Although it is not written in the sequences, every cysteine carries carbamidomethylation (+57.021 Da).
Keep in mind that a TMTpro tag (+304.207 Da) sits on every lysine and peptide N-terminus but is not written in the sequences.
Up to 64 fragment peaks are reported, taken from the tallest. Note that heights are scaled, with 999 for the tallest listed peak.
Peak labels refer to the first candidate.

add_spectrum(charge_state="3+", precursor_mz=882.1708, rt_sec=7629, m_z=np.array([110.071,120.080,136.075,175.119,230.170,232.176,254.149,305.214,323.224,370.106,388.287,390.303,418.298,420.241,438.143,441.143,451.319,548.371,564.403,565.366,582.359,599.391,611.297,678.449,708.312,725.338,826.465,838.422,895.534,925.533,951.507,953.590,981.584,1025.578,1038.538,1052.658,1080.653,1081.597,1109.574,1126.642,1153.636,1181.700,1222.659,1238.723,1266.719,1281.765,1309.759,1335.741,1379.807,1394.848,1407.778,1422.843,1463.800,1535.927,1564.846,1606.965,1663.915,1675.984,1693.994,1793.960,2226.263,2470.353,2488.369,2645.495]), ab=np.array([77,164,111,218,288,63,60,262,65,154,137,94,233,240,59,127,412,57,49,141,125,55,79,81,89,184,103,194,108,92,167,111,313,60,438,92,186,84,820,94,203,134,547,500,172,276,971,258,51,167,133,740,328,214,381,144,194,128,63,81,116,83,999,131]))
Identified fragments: 175.119 -> y1 +R | 611.297 -> y4 +CYI | 725.338 -> y5 +N | 838.422 -> y6 +I | 951.507 -> y7 +L | 1038.538 -> y8 +S | 1109.574 -> y9 +A | 1222.659 -> y10 +I | 1335.741 -> y11 +L | 1463.800 -> y13 +GA | 1564.846 -> y14 +T | 1663.915 -> y15 +V | 420.241 -> b1 +D | 981.584 -> b3 +KE | 1080.653 -> b4 +V | 1181.700 -> b5 +T | 1238.723 -> b6 +G | 1309.759 -> b7 +A | 1422.843 -> b8 +L | 1535.927 -> b9 +I | 1606.965 -> b10 +A | 1693.994 -> b11 +S | 708.312 -> y5-NH3 | 1675.984 -> b11-H2O | 895.534 -> b12-NH3^2 | 953.590 -> a3 | 1052.658 -> a4 | 1281.765 -> a7 | 1394.848 -> a8 | 438.143 -> internal NCY | 136.075 -> Imm-Y | 305.214 -> cleaved tag
Best match: DKEVTGALIASLINCYIR - 0.99
Modified residues: only the fixed ones
Molecular formula: C105[13C]14H200N26[15N]4O34S
Calculated mass: 2643.4915 Da
Mass error: -0.4 ppm
Explained intensity: 65%
Cleavages seen: 14 of 17
Protein: Nuclear pore complex protein Nup155 (Nup155, Q99P88)
Position in protein: 830-847
Protein's organism: Mus musculus
Observed mass: 2643.491 Da

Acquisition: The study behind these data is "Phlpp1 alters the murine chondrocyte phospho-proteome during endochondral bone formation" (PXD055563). Sample from Mus musculus. The sample: material: chondrocytes; extract: total protein (unenriched); fraction: 01. Digestion protease: trypsin. Mass spectrometer used: Orbitrap Fusion Lumos.